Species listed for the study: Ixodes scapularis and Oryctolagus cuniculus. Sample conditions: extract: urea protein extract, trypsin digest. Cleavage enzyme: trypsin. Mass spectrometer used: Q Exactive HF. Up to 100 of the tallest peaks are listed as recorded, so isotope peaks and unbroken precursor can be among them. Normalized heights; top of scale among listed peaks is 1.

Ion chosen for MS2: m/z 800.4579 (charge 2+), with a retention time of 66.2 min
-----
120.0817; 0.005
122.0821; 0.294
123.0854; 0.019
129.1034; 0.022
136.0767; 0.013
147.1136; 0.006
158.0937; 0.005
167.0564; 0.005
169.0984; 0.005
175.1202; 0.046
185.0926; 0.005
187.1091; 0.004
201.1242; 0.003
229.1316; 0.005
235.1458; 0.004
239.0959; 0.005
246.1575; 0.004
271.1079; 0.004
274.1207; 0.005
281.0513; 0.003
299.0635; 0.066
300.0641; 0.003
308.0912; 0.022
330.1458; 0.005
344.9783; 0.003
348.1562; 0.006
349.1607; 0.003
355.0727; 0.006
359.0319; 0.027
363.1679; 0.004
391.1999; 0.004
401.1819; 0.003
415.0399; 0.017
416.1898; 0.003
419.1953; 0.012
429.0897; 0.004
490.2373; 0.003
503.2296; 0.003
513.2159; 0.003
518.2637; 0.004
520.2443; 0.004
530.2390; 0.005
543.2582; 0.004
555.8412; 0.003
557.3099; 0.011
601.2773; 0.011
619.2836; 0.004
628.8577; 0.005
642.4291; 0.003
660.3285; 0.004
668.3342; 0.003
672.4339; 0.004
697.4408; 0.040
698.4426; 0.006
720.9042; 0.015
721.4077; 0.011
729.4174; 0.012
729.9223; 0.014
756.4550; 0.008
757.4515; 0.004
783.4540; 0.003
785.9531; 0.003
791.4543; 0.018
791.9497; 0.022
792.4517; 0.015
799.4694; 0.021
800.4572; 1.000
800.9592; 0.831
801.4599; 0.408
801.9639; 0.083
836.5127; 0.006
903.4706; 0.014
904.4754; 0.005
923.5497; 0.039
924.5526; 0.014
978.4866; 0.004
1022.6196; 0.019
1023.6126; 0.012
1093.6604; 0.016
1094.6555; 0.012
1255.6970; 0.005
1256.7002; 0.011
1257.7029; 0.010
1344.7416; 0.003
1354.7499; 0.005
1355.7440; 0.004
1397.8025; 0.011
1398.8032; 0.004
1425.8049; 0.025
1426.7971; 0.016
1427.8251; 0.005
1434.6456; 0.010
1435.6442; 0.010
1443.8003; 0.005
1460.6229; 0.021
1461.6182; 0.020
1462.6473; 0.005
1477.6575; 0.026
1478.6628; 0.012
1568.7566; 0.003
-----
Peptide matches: unassigned